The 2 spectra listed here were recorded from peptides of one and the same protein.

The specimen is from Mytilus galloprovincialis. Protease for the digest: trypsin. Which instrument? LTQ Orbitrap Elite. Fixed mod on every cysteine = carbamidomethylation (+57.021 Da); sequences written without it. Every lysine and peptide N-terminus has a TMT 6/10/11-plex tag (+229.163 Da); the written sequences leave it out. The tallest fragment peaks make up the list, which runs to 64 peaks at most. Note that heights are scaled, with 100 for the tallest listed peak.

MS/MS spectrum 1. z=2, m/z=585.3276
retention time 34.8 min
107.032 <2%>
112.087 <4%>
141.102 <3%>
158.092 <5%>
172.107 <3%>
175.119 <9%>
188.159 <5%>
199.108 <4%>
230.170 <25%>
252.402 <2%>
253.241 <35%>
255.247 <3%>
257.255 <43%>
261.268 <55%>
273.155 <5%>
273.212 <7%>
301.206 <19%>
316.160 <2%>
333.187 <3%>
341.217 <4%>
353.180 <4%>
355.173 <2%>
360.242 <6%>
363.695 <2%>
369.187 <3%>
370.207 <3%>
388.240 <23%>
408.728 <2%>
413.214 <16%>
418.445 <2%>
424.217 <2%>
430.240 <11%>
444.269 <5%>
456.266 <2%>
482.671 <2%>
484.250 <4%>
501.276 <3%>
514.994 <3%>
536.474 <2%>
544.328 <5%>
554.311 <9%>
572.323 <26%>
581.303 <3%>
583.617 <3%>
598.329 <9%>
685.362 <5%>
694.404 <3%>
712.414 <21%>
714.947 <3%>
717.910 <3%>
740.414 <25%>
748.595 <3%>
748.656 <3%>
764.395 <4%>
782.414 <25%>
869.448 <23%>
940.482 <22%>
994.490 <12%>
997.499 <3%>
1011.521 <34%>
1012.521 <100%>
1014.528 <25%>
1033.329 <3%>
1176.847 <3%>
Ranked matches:
  ASPSPAPTGR	99%
Peaks accounted for: Imm-R-NH3 = 112.087, y1-NH3 = 158.092, y1 = 175.119, intact tag = 230.170, a1 = 273.212, b1 = 301.206, y3-NH3 = 316.160, y3 = 333.187, PSPA internal = 353.180, a2 = 360.242, b2 = 388.240, y4-NH3 = 413.214, PAPTG internal = 424.217, y4 = 430.240, y5-NH3 = 484.250, y5 = 501.276, a4 = 544.328, b4-H2O = 554.311, b4 = 572.323, y6-NH3 = 581.303, y6 = 598.329, y7 = 685.362, a6 = 712.414, b6 = 740.414, y8 = 782.414, y9 = 869.448

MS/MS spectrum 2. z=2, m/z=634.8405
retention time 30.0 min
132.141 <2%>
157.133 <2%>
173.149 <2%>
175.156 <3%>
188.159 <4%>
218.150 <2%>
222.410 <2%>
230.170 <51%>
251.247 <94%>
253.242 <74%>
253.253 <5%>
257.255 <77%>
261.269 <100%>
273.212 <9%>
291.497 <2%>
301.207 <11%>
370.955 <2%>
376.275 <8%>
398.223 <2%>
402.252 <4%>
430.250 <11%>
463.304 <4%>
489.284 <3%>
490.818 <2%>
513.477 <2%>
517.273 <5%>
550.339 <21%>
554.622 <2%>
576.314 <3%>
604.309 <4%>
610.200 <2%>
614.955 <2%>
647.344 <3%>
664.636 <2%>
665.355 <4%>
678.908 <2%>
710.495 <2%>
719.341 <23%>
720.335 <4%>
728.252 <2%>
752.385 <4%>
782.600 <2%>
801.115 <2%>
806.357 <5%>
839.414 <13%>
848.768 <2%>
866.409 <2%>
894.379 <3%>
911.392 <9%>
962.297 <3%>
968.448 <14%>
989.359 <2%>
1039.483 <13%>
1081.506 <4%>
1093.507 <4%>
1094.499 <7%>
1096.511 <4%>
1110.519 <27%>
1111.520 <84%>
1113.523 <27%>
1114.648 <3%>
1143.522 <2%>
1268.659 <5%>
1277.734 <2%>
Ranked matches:
  AESSDSSK	99%
Peaks accounted for: intact tag = 230.170, a1 = 273.212, b1 = 301.207, y1 = 376.275, a2 = 402.252, b2 = 430.250, y2 = 463.304, a3 = 489.284, b3 = 517.273, y3 = 550.339, a4 = 576.314, b4 = 604.309, y4-H2O = 647.344, y4 = 665.355, b5 = 719.341, y5 = 752.385, b6 = 806.357, y6 = 839.414, y7 = 968.448, p = 1268.659

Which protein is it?
Endonuclease/exonuclease/phosphatase domain-containing protein (MGAL_10B017030, A0A8B6C964).

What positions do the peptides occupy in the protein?
ASPSPAPTGR (52-61), AESSDSSK (659-666).

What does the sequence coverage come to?
In residues: 18 of 994, or 2%.